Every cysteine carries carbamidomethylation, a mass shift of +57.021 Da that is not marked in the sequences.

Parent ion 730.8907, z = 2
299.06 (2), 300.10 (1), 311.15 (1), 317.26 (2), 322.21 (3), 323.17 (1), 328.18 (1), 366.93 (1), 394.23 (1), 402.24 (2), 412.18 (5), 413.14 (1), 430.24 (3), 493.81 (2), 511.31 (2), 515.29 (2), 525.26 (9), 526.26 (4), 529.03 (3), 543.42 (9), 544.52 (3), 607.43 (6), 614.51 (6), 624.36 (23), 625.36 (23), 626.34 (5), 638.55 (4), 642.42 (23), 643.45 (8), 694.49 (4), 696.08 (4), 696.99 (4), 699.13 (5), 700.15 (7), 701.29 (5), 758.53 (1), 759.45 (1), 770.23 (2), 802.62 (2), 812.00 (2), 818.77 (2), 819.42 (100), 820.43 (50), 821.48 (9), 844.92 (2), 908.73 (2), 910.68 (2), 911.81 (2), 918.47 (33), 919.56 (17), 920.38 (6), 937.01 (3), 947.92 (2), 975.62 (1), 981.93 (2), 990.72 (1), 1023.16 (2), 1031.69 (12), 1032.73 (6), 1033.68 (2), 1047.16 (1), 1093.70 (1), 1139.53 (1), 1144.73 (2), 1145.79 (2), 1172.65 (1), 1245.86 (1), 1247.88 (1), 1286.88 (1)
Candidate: TNTLLVPLGDDFR
Estimated probability: 0.99
Modified residues: none; Molecular formula: C65H105N17O21; Monoisotopic mass: 1459.7671 Da; Precursor mass error: -0.2 ppm; Intensity explained: 73%; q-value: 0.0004
Annotated peaks:
322.21,y2
819.42,y7
918.47,y8
1031.69,y9
317.26,b3
430.24,b4
543.42,b5
642.42,b6
412.18,b4-H2O
525.26,b5-H2O
624.36,b6-H2O
625.36,b6-NH3
515.29,a5
544.52,b5 13C
626.34,b6-NH3 13C
643.45,b6 13C
820.43,y7 13C
919.56,y8 13C
1032.73,y9 13C

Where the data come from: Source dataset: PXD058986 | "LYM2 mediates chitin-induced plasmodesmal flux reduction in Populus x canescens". Origin (species): Populus tremula x Populus alba. Experimental condition: strain: INRA 717-1B4; material: leaf; extract: chitin bead affinity pull-down, SDS-PAGE gel slice in-gel tryptic digest. Enzyme: trypsin. Acquisition instrument: LTQ Orbitrap Velos. MS2 resolution: low (0.5 m/z tolerance).